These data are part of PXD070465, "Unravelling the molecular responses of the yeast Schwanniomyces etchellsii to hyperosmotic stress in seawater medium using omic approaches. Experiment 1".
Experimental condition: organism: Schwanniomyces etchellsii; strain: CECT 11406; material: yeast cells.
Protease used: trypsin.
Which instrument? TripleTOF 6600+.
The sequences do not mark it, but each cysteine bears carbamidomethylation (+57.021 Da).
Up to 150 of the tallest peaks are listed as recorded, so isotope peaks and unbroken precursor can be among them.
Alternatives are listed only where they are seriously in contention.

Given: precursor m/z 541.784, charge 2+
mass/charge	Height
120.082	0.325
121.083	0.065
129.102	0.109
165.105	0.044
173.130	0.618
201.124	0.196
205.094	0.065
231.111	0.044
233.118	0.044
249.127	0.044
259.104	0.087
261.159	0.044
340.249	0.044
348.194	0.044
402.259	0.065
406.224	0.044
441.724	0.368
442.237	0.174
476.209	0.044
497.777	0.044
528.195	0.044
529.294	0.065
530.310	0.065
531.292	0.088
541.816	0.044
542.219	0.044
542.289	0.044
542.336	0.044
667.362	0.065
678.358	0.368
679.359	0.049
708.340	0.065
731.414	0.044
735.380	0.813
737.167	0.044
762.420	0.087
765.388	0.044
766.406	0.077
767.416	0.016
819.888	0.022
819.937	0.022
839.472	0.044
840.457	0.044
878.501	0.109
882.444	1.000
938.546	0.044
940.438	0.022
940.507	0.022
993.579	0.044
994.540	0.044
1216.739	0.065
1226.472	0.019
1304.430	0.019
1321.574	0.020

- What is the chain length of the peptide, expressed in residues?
  A total of 9 residues.

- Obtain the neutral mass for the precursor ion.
  Evaluating 2 × (m/z − 1.00728) gives 1081.553 Da.

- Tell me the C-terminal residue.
  Arginine, symbol R.

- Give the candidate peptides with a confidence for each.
  SIFGFENLR (probable)

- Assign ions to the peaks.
  * 120.082 = immonium F
* 173.130 = a2
* 201.124 = b2
* 261.159 = internal IF
* 348.194 = b3
* 441.724 = y7 2+
* 531.292 = y4
* 678.358 = y5
* 679.359 = y5 M+1
* 735.380 = y6
* 882.444 = y7

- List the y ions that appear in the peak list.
  y4, y5, y6 and y7.